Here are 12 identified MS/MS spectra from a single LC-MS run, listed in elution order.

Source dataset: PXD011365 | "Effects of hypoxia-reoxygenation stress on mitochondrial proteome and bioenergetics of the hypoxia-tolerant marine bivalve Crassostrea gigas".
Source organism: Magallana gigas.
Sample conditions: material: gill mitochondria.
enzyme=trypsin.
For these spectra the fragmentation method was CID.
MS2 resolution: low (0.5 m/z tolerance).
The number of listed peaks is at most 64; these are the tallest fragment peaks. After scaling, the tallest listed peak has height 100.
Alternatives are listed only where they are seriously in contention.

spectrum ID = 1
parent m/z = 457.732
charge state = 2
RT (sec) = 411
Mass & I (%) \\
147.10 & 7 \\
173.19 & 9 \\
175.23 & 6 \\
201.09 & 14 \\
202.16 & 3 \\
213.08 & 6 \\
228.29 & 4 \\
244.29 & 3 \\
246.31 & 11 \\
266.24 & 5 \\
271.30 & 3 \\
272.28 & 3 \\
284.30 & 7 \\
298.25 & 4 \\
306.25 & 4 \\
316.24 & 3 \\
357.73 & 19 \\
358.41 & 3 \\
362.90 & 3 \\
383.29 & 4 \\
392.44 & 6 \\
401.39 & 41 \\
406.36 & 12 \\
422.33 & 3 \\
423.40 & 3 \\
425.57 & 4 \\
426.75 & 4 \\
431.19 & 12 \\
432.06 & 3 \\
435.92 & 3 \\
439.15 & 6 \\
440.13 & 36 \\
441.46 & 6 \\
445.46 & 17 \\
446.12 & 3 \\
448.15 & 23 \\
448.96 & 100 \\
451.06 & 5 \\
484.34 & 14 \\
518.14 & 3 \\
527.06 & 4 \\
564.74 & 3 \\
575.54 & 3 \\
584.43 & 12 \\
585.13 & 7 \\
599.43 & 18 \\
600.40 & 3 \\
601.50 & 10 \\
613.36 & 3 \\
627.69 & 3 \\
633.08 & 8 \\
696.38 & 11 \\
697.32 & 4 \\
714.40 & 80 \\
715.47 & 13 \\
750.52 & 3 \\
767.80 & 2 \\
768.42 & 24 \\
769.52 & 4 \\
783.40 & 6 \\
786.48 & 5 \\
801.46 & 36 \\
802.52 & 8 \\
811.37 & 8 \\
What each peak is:
y1	147.10
a2	173.19
b2	201.09
y2-H2O	266.24
y2	284.30
b3-H2O	298.25
b3	316.24
y6²⁺	357.73
y3	383.29
y7²⁺	401.39
b4	431.19
b4 iso1	432.06
p-H2O²⁺	448.96
y4	484.34
y5	599.43
y5 iso1	600.40
b6-H2O	613.36
y6-H2O	696.38
y6	714.40
y6 iso1	715.47
b7	768.42
b7 iso1	769.52
y7-H2O	783.40
y7	801.46
y7 iso1	802.52
Leading candidate: LSDDTVHK
Estimated probability: 99%
Other possibilities: -
Share of listed intensity explained: 64%; Bond coverage: 7 of 7; Order not shown by the fragments: none

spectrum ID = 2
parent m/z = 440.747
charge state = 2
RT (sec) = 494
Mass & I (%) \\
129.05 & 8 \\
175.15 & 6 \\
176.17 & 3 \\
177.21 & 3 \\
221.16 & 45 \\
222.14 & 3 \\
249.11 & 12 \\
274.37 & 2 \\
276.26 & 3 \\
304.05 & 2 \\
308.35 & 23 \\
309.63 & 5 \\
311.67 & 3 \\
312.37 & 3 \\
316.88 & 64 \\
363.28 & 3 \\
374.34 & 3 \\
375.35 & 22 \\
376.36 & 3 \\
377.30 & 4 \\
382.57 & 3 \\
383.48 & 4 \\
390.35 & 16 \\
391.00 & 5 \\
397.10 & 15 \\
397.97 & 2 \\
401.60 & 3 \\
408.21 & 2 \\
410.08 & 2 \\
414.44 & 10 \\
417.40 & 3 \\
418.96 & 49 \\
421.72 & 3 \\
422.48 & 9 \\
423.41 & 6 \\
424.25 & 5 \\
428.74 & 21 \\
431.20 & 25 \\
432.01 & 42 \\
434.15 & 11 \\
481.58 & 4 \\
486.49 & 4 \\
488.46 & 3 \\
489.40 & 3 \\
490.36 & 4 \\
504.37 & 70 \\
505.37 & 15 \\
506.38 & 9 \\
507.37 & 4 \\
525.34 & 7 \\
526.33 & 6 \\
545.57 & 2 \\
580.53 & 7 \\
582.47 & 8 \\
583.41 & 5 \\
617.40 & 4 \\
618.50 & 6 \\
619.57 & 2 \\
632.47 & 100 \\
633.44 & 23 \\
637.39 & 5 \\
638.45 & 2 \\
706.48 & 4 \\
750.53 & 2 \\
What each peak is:
y1	175.15
a2	221.16
b2	249.11
y2	274.37
y5²⁺	316.88
y3	375.35
y3 iso1	376.36
b3	377.30
y6²⁺	390.35
p-H2O²⁺	432.01
b4-NH3	489.40
y4	504.37
y4 iso1	505.37
b4	506.38
b4 iso1	507.37
y5	632.47
y5 iso1	633.44
b6	706.48
Leading candidate: TFKETVR
Estimated probability: 99%
Other possibilities: -
Share of listed intensity explained: 59%; Bond coverage: 6 of 6; Order not shown by the fragments: none

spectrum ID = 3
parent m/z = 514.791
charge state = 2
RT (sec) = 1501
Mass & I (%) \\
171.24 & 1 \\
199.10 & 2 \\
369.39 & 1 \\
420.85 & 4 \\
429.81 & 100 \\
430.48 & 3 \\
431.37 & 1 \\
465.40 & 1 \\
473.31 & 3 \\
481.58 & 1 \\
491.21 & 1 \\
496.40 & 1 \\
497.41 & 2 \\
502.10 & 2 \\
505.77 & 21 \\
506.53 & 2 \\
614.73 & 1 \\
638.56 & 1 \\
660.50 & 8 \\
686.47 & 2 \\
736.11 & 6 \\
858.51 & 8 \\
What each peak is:
y8-H2O²⁺	420.85
y8²⁺	429.81
p-H2O²⁺	505.77
y6	660.50
y8	858.51
Leading candidate: VAPTPGPYVK
Estimated probability: 90%
Other possibilities: -
Share of listed intensity explained: 82%; Bond coverage: 2 of 9; Order not shown by the fragments: V1-A2, P3-T4, P5-K10

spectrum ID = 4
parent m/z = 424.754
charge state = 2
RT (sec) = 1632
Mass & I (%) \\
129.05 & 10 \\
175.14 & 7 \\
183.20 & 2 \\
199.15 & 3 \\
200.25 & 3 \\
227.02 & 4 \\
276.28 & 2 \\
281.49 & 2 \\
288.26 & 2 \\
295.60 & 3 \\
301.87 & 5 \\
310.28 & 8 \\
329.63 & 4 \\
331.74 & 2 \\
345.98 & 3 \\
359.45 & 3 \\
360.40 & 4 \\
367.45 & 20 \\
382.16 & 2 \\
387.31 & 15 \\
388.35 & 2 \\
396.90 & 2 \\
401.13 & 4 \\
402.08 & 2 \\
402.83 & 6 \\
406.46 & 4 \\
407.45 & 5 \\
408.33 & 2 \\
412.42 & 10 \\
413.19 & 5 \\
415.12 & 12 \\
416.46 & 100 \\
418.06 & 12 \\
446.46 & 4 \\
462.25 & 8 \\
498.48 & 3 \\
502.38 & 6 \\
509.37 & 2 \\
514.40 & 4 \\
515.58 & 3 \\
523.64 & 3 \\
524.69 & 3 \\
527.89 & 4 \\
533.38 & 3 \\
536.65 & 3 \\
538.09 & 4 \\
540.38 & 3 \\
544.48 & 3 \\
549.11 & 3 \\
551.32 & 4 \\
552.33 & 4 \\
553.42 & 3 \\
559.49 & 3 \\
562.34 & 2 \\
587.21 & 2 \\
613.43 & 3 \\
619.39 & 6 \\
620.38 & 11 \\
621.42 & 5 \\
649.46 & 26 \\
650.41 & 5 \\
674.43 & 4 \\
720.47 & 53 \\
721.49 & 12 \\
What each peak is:
y1	175.14
b2-NH3	183.20
y3	387.31
y3 iso1	388.35
b4	462.25
y4	502.38
y5	649.46
y5 iso1	650.41
b6	674.43
y6	720.47
y6 iso1	721.49
Leading candidate: KAFDIVR
Estimated probability: 99%
Other possibilities: -
Share of listed intensity explained: 30%; Bond coverage: 5 of 6; Order not shown by the fragments: I5-V6

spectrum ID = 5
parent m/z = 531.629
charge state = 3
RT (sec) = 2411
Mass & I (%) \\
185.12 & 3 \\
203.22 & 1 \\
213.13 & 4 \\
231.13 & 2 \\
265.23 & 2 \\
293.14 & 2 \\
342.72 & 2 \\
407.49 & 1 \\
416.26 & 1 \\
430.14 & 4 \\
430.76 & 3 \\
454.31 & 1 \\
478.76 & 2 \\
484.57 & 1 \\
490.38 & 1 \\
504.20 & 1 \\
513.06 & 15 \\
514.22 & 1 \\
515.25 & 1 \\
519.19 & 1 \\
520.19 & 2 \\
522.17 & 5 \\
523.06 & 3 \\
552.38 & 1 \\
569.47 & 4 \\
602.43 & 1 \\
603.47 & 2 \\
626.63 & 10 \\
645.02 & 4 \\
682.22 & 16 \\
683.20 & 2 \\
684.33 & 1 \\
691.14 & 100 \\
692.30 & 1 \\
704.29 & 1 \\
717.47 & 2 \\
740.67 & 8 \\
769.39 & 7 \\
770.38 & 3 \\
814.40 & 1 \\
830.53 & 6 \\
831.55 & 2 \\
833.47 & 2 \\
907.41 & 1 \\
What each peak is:
b2	213.13
y9²⁺	513.06
y11²⁺ or b6	626.63
y12-H2O²⁺	682.22
y12²⁺	691.14
y13²⁺ or b7	740.67
Leading candidate: LVENIGNHLINTQK
Estimated probability: 90%
Other possibilities: -
Share of listed intensity explained: 65%; Bond coverage: 2 of 13; Order not shown by the fragments: L1-V2, E3-I5, G6-K14

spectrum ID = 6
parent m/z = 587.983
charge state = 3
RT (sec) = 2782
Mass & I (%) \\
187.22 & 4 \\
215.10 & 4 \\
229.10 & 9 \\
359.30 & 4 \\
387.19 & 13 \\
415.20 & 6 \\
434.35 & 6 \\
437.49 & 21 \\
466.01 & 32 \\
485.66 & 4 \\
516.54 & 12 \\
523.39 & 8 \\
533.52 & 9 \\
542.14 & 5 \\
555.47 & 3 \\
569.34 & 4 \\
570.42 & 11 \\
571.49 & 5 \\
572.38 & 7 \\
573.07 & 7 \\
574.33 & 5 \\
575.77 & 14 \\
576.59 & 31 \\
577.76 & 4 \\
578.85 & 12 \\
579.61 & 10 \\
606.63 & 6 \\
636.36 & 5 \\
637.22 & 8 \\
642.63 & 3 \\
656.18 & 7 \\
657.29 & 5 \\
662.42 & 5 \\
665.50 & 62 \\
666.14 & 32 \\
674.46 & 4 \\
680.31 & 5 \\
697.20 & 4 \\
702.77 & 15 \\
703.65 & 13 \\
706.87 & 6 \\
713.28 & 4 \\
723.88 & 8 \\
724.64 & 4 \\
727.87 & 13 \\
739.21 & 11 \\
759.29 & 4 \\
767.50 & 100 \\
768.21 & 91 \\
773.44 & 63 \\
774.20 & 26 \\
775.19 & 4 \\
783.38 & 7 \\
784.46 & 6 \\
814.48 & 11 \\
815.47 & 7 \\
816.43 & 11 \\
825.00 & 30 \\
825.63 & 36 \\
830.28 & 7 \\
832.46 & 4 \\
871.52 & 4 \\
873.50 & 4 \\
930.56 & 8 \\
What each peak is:
b2	229.10
b4-H2O	415.20
y4	434.35
y8²⁺	437.49
y9²⁺	466.01
y10²⁺	516.54
y5	533.52
y11²⁺	573.07
y12²⁺	637.22
y6	662.42
y13²⁺	665.50
y14²⁺	739.21
y15²⁺	767.50
b8-H2O	814.48
y16²⁺	825.00
b8	832.46
y8	873.50
y9	930.56
Leading candidate: IDGFGKITGPNEVTVSK
Estimated probability: 99%
Other possibilities: -
Share of listed intensity explained: 39%; Bond coverage: 12 of 16; Order not shown by the fragments: P10-N11, T14-K17

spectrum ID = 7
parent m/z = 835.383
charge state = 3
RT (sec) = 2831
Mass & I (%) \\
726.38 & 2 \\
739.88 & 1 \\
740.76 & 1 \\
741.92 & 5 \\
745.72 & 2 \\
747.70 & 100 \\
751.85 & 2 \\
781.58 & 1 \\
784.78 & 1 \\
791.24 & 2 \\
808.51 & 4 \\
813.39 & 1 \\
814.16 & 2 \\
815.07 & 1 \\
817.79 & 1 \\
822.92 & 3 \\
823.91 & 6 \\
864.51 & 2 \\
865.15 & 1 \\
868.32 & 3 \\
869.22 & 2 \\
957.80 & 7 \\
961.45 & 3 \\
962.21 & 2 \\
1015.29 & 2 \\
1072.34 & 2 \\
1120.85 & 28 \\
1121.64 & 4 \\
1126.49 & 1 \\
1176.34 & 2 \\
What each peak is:
y19³⁺	747.70
y16²⁺	957.80
y8-H2O	961.45
y19²⁺	1120.85
Leading candidate: YTPNDWM(ox)TSNQGNYLASDRVR
Estimated probability: 90%
Other possibilities: -
Share of listed intensity explained: 71%; Bond coverage: 2 of 20; Order not shown by the fragments: Y1-T2, P3-D5, W6-R21

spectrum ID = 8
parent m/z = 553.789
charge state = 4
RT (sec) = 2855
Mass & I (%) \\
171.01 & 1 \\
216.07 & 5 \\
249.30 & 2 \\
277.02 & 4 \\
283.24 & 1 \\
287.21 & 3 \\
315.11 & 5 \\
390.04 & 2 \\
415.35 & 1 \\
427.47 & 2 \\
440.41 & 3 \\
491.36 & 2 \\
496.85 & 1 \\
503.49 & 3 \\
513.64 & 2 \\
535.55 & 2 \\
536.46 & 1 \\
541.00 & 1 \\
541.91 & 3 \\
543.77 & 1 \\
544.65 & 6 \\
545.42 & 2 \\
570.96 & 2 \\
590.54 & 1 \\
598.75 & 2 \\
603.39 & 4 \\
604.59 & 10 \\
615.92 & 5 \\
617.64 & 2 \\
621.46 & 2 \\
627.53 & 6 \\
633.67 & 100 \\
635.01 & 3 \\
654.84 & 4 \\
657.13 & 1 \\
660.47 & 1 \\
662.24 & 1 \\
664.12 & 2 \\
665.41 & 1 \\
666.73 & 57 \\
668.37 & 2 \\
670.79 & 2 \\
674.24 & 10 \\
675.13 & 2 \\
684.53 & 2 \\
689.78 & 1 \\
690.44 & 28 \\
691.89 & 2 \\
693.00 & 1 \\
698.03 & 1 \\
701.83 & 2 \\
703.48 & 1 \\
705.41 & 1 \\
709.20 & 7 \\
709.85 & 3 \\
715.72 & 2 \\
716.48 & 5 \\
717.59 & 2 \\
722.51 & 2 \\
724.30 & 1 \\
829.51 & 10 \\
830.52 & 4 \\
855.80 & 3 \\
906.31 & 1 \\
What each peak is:
b3	216.07
b4	315.11
y16³⁺	604.59
y17³⁺	633.67
y18³⁺	666.73
y19³⁺	690.44
y20³⁺	709.20
Leading candidate: SGAVSTSDLDSKDVFIVDTKK
Estimated probability: 99%
Other possibilities: -
Share of listed intensity explained: 60%; Bond coverage: 5 of 20; Order not shown by the fragments: T6-K21

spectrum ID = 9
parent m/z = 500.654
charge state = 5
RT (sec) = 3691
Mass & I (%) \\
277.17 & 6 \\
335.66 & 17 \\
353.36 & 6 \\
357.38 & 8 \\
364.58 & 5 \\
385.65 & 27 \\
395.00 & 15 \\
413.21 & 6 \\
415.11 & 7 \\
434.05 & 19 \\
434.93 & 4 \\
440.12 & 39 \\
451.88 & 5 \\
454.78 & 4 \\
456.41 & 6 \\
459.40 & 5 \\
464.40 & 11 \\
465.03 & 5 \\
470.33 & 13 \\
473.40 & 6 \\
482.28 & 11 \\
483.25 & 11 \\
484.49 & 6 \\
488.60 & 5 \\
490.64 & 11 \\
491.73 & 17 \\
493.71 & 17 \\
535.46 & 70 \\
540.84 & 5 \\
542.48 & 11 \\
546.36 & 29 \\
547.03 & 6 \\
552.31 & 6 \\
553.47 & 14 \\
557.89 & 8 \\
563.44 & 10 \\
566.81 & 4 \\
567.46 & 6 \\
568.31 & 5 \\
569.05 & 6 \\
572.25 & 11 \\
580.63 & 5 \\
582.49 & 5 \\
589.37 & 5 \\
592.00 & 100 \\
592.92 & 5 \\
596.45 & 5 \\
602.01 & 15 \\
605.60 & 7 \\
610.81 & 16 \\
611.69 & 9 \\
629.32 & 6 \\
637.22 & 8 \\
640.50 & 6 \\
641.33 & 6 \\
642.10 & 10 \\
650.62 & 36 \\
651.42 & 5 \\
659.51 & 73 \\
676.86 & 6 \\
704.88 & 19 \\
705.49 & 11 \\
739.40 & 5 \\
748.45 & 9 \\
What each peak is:
y12³⁺	440.12
b8²⁺	535.46
y10²⁺	546.36
b9²⁺	592.00
y11²⁺	610.81
y12²⁺	659.51
b11²⁺	704.88
b12²⁺	748.45
Leading candidate: FWAHEHFNLPESPDIVAFSKK
Estimated probability: 90%
Other possibilities: -
Share of listed intensity explained: 41%; Bond coverage: 5 of 20; Order not shown by the fragments: F1-N8, P13-K21

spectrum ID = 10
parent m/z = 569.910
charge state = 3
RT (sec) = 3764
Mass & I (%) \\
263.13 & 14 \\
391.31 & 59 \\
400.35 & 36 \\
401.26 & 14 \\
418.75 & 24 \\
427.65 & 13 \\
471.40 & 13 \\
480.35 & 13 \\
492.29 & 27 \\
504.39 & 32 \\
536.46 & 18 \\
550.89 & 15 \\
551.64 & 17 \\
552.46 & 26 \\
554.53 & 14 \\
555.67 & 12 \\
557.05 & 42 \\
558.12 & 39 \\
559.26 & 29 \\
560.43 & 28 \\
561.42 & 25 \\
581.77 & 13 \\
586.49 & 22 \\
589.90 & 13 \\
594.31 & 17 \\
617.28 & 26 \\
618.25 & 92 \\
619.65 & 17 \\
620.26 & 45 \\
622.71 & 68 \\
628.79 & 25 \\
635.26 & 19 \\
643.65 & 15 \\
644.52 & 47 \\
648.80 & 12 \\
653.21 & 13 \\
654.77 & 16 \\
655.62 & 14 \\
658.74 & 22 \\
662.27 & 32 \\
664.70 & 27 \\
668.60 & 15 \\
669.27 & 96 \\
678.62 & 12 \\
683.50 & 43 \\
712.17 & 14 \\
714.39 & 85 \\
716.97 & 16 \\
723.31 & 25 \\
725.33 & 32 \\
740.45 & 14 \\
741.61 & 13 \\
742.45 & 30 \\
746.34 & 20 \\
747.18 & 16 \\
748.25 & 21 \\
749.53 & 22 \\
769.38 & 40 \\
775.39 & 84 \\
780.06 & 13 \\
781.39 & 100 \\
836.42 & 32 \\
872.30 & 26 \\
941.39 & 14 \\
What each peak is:
b2	263.13
y7²⁺	418.75
b8²⁺	480.35
y8²⁺	492.29
y9²⁺	557.05
y5	618.25
b12²⁺	716.97
y12²⁺	723.31
b6	725.33
y6	749.53
b13²⁺	781.39
y7	836.42
b7	872.30
Leading candidate: YVMSDEFSMDNLEK
Estimated probability: 90%
Other possibilities: -
Share of listed intensity explained: 25%; Bond coverage: 8 of 13; Order not shown by the fragments: Y1-V2, M3-D5, D10-L12

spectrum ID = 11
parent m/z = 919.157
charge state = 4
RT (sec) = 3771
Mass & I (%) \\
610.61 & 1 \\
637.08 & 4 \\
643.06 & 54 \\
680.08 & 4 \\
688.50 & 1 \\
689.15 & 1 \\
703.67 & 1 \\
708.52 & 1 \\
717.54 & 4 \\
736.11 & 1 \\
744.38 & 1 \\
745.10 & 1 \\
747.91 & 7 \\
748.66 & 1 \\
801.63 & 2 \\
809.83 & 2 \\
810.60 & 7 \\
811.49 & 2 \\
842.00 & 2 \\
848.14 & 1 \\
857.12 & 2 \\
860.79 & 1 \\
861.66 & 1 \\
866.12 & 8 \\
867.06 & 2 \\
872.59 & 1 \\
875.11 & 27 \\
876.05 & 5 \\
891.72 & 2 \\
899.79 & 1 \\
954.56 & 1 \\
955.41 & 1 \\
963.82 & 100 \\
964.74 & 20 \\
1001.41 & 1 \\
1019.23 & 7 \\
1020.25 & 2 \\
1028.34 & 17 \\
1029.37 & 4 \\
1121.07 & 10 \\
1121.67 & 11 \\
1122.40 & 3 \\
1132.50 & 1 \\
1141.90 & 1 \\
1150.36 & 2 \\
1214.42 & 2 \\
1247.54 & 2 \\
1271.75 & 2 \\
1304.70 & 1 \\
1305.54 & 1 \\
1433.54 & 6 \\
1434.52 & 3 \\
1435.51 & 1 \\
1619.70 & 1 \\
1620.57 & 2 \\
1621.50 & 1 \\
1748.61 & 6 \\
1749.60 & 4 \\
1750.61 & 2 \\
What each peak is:
y16³⁺	643.06
b12²⁺	717.54
y18³⁺	747.91
y20³⁺	809.83
b13²⁺	810.60
b14²⁺	875.11
y16²⁺	963.82
y17-H2O²⁺	1019.23
y17²⁺	1028.34
y18²⁺	1121.07
y21²⁺	1271.75
b12	1433.54
b12 iso1	1434.52
b14	1748.61
b14 iso1	1749.60
Leading candidate: KPDDWDDEMDGEWEPPQIDNPEYKGEWKPK
Estimated probability: 90%
Other possibilities: -
Share of listed intensity explained: 70%; Bond coverage: 5 of 29; Order not shown by the fragments: K1-M9, G11-E12, P15-K30

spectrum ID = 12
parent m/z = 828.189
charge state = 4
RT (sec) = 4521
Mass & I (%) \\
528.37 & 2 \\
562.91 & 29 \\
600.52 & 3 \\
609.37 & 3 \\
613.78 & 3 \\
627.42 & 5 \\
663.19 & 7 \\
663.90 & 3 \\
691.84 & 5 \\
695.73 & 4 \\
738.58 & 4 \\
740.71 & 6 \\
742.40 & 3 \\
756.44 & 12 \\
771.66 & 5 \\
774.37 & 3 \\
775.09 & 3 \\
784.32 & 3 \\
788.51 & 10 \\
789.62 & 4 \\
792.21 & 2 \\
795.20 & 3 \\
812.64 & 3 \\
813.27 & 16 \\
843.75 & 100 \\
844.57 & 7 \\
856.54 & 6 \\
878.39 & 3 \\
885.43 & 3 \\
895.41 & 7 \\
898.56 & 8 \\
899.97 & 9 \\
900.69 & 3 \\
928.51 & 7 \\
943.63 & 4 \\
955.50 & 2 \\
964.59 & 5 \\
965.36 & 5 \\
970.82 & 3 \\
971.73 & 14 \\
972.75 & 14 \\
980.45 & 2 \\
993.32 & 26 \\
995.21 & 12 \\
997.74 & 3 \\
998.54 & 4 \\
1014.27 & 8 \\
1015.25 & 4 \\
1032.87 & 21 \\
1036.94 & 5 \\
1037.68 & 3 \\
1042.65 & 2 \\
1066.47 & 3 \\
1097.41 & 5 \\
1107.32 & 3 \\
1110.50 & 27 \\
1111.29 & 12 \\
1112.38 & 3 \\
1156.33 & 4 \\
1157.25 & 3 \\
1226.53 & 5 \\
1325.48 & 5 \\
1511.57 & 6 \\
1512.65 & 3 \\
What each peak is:
b5	528.37
y14³⁺	562.91
b6-H2O	609.37
b6	627.42
b7 or b14²⁺	756.44
b15²⁺	813.27
y14²⁺	843.75
b8	885.43
y7	898.56
y15²⁺	899.97
y16²⁺	964.59
y17²⁺	993.32
y26³⁺	995.21
b9	998.54
y27³⁺	1032.87
y18²⁺	1042.65
b11	1226.53
Leading candidate: ITIAEVEEIVEVGEIPPEDIHVPHVYVQR
Estimated probability: 99%
Other possibilities: -
Share of listed intensity explained: 52%; Bond coverage: 12 of 28; Order not shown by the fragments: I1-T2, A4-E5, V10-E11, P16-V22, P23-R29